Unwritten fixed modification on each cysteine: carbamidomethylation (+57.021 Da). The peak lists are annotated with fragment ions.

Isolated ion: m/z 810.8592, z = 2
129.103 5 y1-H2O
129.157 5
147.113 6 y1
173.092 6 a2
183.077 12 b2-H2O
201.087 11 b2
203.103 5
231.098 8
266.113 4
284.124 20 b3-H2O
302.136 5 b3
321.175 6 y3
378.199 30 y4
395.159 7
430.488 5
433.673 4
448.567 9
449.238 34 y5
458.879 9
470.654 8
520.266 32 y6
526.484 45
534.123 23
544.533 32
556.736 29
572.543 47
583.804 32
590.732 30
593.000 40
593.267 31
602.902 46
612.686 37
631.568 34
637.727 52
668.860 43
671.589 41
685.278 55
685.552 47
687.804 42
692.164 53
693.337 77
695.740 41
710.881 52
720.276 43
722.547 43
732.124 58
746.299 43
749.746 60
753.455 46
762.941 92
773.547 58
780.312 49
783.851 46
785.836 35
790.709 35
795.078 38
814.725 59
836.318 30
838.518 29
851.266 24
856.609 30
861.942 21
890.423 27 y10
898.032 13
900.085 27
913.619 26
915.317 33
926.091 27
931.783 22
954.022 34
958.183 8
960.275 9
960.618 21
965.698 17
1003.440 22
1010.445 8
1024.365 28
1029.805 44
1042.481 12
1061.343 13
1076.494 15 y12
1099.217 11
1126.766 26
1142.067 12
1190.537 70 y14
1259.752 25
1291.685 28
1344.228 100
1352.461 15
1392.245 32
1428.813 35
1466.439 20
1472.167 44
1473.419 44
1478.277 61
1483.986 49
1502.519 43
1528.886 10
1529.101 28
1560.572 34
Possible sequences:
* EATEGGDANANAAAGSSK (0.90)
Modified residues: none; Theoretical neutral mass: 1619.7023 Da; Intensity explained: 9%; Bond coverage: 10 of 17; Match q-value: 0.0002; Protein's organism: Trypanosoma brucei; Precursor neutral mass: 1619.704 Da

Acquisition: The sample was obtained from Trypanosoma brucei. Proteolytic enzyme: trypsin. Instrument of acquisition: Q Exactive. Processing: isotope clusters collapsed and converted to charge 1; other peaks left as measured.